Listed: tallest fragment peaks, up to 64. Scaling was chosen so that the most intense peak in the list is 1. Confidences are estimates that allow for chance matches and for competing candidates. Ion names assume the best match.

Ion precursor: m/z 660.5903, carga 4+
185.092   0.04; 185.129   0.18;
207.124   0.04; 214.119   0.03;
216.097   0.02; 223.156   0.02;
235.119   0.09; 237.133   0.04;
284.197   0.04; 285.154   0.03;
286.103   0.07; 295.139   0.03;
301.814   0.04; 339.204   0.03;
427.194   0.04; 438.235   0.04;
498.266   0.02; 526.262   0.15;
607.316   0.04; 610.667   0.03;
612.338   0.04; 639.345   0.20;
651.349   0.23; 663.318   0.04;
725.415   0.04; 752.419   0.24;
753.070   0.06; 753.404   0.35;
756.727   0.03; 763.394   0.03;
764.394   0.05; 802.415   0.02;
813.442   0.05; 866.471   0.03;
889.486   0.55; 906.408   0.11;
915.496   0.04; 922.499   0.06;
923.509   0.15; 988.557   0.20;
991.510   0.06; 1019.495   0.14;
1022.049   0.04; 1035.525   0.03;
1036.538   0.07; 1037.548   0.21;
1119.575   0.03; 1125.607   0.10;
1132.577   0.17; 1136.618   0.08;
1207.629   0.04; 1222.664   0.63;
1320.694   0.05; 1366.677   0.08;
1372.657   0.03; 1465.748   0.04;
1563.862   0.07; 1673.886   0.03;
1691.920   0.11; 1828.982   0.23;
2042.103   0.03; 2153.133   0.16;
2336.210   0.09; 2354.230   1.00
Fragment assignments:
526.262 y4+
639.345 y5+
889.486 y7+
988.557 y8+
1125.607 y9+
1222.664 y10+
1563.862 y13+
1691.920 y14+
1828.982 y15+
2042.103 y17+
753.070 y19+++
2354.230 y20+
286.103 b3+
2153.133 y18-NH3+
2336.210 y20-H2O+
185.092 internal PS
207.124 internal PH-CO
214.119 internal NV
216.097 internal SQ
235.119 internal PH
237.133 internal VH
427.194 internal PSQN
663.318 internal PSQNVH
Assignment: (+42.01)-AGDPSQNVHQDLLPHVHLLSTYR
Probability correct: 99%
Molecular formula: C116H179N35O36; Mass error: +2.6 ppm; Explained intensity: 57%; Bonds covered: 12 of 22; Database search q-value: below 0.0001; Stretches of unproven order: A1-D3, S5-Q6, N7-V8, D11-L13, H17-L18, S20-R23
Another precursor seems to contribute: IAVNGITPPFYK [z=2] - b2+ 185.129, b3+ 284.197, y5+ 651.349, y8+ 922.499, y9+ 1036.538

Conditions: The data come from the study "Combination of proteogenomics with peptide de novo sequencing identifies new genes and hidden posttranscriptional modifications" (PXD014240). Sampled organism(s): Sordaria macrospora. Conditions of this sample: strain: R19027 (wild type); genotype: wild type; genome: PRJNA391581; material: mycelium; time: 7 days; medium: BMM liquid medium; method: trypsin digestion, pH 8. Protease used: trypsin.